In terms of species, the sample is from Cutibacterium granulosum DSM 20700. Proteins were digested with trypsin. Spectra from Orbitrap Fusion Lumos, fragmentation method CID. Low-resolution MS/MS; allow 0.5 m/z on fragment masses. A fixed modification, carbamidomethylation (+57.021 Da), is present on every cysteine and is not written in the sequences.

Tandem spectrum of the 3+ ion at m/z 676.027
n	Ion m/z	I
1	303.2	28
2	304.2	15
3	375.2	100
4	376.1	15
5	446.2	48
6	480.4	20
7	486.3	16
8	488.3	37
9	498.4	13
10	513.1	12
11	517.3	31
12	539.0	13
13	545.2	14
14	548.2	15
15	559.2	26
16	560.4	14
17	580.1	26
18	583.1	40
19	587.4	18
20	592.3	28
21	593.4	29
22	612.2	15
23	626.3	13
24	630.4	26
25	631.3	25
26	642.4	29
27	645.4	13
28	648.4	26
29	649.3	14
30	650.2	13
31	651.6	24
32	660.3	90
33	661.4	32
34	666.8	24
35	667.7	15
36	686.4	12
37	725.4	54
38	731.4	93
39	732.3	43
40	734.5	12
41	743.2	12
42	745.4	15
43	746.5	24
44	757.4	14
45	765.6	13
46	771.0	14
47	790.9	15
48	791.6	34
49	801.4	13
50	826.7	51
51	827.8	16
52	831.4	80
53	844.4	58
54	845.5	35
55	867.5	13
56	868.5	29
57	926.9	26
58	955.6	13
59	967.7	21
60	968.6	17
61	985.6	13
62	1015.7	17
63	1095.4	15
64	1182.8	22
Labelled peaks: 375.2 y3+ +EAR, 446.2 y4+ +A, 545.2 y5+ +V, 660.3 y6+ +D, 731.4 y7+ +A, 844.4 y8+ +I, 651.6 y13++, 765.6 y15++ +EV, 626.3 b6+, 725.4 b7+ +V, 513.1 b10++ +PMA, 1182.8 b12+ +SA, 592.3 b12++, 648.4 b13++ +I, 790.9 b16++ +ADV, 826.7 b17++ +A, 642.4 y13-H2O++ or y6-H2O+, 376.1 y3+ M+1, 661.4 y6+ M+1, 732.3 y7+ M+1, 845.5 y8+ M+1
Ranked matches:
1. QVLGVEVPMASAIADVAEAR - 90%
PTMs: none
Chemical formula: C87H148N24O29S
Theoretical neutral mass: 2025.0565 Da
Cleavages seen: 10 of 19
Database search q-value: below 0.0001